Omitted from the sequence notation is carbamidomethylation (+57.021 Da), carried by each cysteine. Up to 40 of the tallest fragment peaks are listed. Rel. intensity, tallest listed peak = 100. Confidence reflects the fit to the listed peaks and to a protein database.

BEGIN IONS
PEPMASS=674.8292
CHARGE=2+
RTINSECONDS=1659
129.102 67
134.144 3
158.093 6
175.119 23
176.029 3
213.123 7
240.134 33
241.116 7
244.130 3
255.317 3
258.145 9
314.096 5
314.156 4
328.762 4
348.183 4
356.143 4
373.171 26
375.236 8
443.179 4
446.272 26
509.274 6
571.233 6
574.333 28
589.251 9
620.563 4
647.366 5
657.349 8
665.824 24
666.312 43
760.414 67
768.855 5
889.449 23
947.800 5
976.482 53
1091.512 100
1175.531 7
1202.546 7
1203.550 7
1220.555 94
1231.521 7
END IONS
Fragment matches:
158.093 y1-17
175.119 y1
240.134 b2-18
241.116 b2-17
258.145 b2
356.143 b3-17
373.171 b3
375.236 y3
443.179 b4-17
446.272 y4
571.233 b5-18
574.333 y5
589.251 b5
665.824 precursor-18^2
666.312 precursor-17^2
760.414 y6
889.449 y7
976.482 y8
1091.512 y9
1202.546 y10-18
1203.550 y10-18 M+1
1220.555 y10
ID: KEDSEWQASLR
ID confidence: 0.99
PTMs: none; Formula: C57H89N17O21; Calculated monoisotopic mass: 1347.6419 Da; Precursor mass error: +1.4 ppm; Share of listed intensity explained: 80%; Protein: SH2 domain-containing protein 4A (SH2D4A, Q9H788); Position in protein: 227-237; Order not fixed by the main ion series: S9-L10

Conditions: Source species: Homo sapiens. Fragmentation | HCD.